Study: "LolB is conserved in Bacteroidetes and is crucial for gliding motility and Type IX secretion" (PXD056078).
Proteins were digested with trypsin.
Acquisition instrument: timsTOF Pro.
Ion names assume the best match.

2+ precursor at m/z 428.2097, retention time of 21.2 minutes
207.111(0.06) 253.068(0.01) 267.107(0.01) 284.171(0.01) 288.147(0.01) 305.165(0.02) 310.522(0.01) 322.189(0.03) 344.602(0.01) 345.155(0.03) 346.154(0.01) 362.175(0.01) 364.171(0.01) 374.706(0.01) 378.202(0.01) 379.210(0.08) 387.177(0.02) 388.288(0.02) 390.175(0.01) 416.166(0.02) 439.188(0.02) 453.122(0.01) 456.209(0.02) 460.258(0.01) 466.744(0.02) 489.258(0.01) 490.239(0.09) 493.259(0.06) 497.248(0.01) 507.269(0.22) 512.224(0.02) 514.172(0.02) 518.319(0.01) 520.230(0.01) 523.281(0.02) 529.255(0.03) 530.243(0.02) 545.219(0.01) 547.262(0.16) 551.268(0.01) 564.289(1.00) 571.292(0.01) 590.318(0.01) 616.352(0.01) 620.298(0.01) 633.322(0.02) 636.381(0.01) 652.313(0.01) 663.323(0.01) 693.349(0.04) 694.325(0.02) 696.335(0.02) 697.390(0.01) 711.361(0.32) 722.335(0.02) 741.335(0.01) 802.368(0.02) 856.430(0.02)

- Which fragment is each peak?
  - y2 +FR, 322.189
- y3 +G, 379.210
- y4 +Q, 507.269
- y5 +G, 564.289
- y6 +F, 711.361
- y2-17, 305.165
- y4-18, 489.258
- y4-17, 490.239
- y5-17, 547.262
- y6-17, 694.325

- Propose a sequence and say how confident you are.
    GSFGQGFR (99%)

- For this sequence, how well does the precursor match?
  Calculation gives m/z 428.2090, hence an error of +1.6 ppm.

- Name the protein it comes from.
  Outer membrane protein beta-barrel domain-containing protein (SAMN05444388_101634, A0A1M5GZS7), residues 77 to 84; the same sequence is also encoded elsewhere (other genes: 1).

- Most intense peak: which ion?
  The ion y5 gives the peak at m/z 564.289; it corresponds to the last 5 residues (GQGFR), charge 1+.